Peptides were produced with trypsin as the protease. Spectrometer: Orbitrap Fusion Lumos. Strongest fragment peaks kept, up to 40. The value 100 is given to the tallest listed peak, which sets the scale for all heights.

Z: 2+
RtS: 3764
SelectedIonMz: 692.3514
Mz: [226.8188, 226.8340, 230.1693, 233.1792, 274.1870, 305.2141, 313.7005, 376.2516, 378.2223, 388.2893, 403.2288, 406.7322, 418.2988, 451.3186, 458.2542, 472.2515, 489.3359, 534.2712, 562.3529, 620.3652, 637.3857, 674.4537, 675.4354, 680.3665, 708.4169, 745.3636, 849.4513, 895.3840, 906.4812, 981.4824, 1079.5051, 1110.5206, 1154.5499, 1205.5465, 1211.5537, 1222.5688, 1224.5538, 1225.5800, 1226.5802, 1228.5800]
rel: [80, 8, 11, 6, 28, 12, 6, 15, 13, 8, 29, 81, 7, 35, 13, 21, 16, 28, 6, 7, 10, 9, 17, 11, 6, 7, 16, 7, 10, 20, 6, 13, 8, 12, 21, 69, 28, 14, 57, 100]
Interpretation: [+304.2071]-FNNWDEVR (prob. 90%)
Molecular formula: C56[13C]7H91N15[15N]2O18
Cleavages seen: 3 of 7
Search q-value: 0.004
Fragment matches:
y2+	274.19
intact tag	305.21
y3+	403.23
b3+	680.37
b5+	981.48
b6+	1110.52